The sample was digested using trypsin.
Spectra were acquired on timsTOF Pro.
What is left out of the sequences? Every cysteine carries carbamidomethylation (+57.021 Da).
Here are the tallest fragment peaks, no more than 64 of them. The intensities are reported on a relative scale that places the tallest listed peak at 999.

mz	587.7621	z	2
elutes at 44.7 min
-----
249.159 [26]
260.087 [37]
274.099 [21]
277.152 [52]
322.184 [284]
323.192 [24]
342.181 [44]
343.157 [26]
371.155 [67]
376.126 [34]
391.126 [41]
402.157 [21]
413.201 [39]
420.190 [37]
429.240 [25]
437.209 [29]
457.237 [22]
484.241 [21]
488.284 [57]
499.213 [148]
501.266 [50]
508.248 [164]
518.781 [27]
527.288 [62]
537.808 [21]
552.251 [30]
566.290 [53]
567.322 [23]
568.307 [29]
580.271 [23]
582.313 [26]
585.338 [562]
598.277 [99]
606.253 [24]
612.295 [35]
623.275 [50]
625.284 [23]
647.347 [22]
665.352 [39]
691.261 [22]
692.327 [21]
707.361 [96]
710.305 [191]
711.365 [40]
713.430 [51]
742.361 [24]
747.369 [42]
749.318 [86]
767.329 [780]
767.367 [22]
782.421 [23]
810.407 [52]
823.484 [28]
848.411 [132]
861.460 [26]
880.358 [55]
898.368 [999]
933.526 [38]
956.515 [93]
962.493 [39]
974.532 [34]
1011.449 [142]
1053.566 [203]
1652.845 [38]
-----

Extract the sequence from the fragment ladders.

From precursor m/z 587.7621 and charge 2+, the neutral mass comes to 1173.510 Da.

From the C-terminus, the y series, with water plus one proton (19.018) as its origin:
y2 322.184: +303.166 = a mass that would fit F + R
y3 437.209: +115.025 = D
y4 508.248: +71.039 = A
y5 623.275: +115.027 = D
y6 710.305: +87.030 = S
y7 767.329: +57.024 = G
y8 898.368: +131.039 = M
y9 1011.449: +113.081 = L/I
Final y -> MH+: 163.07 = Y

b ions: N-terminus first, starting mass one proton (1.007):
b2 277.152: +276.145 = a mass that would fit L/I + Y
b ion 552.251: +275.099 = a mass that would fit M(+15.99) + Q

These steps get as far as YLMGSDAD[303.166 Da], leaving the gaps open. Leu and Ile weigh the same, so both are written L.

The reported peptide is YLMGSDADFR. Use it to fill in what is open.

Gap 303.166 -> FR (303.170)
Its calculated mass is 1173.512 Da, and the precursor gives 1173.510.

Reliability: 99%
Ion assignments: a2+ at 249.159, int(GSD) at 260.087, int(SDA) at 274.099, b2+ at 277.152, y2+ at 322.184, int(MGSD) at 391.126, y3-NH3+ at 420.190, y3+ at 437.209, y4+ at 508.248, b5+ at 552.251, y5-NH3+ at 606.253, y5+ at 623.275, y6+ at 710.305, y7-H2O+ at 749.318, y7+ at 767.329, y8-H2O+ at 880.358, y8+ at 898.368, y9+ at 1011.449